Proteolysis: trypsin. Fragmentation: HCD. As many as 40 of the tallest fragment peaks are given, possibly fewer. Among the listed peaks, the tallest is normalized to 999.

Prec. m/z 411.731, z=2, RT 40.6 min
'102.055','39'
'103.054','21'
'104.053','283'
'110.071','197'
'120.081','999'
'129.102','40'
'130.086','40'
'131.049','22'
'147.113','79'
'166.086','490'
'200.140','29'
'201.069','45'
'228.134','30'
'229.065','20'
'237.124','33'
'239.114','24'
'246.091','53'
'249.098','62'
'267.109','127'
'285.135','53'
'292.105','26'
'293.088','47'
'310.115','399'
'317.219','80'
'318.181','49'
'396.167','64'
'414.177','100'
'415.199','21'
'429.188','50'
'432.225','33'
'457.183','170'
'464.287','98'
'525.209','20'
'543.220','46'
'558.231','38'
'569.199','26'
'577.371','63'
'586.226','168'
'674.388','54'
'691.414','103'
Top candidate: MNLFGIK
ID confidence: very strong
Formula: C38H63N9O9S | Intensity explained: 47% | Measured neutral mass: 821.447 Da | Termini: one end was not made by the enzyme | Order not shown by the fragments: G5-I6
Peak labels:
'102.055','39' [?]
'103.054','21' [?]
'104.053','283' [immonium M]
'110.071','197' [?]
'120.081','999' [immonium F]
'129.102','40' [y1-H2O+]
'130.086','40' [y1-NH3+]
'131.049','22' [?]
'147.113','79' [y1+]
'166.086','490' [?]
'200.140','29' [int. NL-CO]
'201.069','45' [?]
'228.134','30' [int. NL]
'229.065','20' [b2-NH3+]
'237.124','33' [?]
'239.114','24' [?]
'246.091','53' [b2+]
'249.098','62' [?]
'267.109','127' [?]
'285.135','53' [?]
'292.105','26' [?]
'293.088','47' [?]
'310.115','399' [?]
'317.219','80' [y3+]
'318.181','49' [int. LFG]
'396.167','64' [?]
'414.177','100' [?]
'415.199','21' [?]
'429.188','50' [?]
'432.225','33' [int. NLFG]
'457.183','170' [?]
'464.287','98' [y4+]
'525.209','20' [?]
'543.220','46' [?]
'558.231','38' [?]
'569.199','26' [?]
'577.371','63' [y5+]
'586.226','168' [?]
'674.388','54' [y6-NH3+]
'691.414','103' [y6+]